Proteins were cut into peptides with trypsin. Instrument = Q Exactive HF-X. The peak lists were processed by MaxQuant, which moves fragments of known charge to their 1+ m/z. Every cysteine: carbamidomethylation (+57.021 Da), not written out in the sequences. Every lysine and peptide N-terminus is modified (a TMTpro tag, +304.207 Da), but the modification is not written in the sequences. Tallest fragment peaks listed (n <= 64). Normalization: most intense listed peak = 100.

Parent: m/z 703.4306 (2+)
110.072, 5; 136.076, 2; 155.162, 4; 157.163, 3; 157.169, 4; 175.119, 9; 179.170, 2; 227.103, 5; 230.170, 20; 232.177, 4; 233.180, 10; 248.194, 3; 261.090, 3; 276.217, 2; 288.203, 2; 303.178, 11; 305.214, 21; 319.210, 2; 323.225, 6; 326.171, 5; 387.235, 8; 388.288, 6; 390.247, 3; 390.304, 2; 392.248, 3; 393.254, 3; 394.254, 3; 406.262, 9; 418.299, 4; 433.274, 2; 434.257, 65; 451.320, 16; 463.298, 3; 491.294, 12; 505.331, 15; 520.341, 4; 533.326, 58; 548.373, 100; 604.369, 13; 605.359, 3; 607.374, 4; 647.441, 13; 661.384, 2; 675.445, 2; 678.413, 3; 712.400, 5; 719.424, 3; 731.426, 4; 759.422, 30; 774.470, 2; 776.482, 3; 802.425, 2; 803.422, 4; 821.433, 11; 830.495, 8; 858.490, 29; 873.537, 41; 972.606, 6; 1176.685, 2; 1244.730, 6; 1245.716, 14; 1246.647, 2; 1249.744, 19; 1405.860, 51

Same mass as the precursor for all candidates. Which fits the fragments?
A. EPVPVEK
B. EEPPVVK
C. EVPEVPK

Choice C, EVPEVPK. Totals of matched b and y ions: 4 for A, 3 for B and 10 for C.

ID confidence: almost certain, 99%
Interpreted peaks: {"227.103": "PE internal", "305.214": "whole tag", "326.171": "VPE internal", "406.262": "a1", "434.257": "b1", "451.320": "y1", "505.331": "a2", "533.326": "b2", "548.373": "y2", "647.441": "y3", "731.426": "a4", "759.422": "b4", "776.482": "y4", "830.495": "a5", "858.490": "b5", "873.537": "y5", "972.606": "y6", "1405.860": "prec"}